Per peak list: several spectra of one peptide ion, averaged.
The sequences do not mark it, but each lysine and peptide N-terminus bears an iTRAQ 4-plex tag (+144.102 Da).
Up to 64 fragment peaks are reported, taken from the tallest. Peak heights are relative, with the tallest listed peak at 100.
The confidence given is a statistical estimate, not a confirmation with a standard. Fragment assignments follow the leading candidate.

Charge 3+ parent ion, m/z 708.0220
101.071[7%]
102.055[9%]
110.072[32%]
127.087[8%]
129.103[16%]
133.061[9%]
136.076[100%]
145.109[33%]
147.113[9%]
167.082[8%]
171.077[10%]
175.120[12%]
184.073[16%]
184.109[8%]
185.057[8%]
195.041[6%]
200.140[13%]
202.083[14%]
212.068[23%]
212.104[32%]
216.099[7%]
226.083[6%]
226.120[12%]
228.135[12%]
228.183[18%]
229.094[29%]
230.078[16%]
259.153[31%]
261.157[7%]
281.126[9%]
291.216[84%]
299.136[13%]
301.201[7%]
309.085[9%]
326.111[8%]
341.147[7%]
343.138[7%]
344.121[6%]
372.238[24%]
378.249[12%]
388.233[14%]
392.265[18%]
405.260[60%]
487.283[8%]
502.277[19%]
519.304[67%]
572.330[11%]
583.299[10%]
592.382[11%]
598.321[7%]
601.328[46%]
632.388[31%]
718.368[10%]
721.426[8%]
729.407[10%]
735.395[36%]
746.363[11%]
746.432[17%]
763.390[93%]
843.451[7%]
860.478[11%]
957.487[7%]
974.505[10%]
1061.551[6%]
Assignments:
* 291.216 = y1 +K
* 405.260 = y2 +N
* 519.304 = y3 +N
* 632.388 = y4 +L
* 746.432 = y5 +N
* 860.478 = y6 +N
* 259.153 = b1 +N
* 372.238 = b2 +L
* 763.390 = b5 +NNY
* 388.233 = y2-NH3
* 502.277 = y3-NH3
* 729.407 = y5-NH3
* 843.451 = y6-NH3
* 583.299 = b4-NH3
* 746.363 = b5-NH3
* 735.395 = a5
* 184.073 = int. NS-H2O
* 184.109 = int. PN-CO
* 200.140 = int. LN-CO
* 202.083 = int. NS
* 212.104 = int. PN
* 228.135 = int. LN
* 229.094 = int. NN
* 281.126 = int. PNS-H2O
* 299.136 = int. PNS
* 343.138 = int. NNN
* 136.076 = immonium Y
* 145.109 = cleaved tag
Putative peptide: NLNNYPNSSNNNLNNK (prob. 0.99)
Modifications: only the fixed ones | Monoisotopic mass: 2121.0443 Da

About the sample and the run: In terms of species, the sample is from Plasmodium falciparum. Fragment ions were generated by HCD.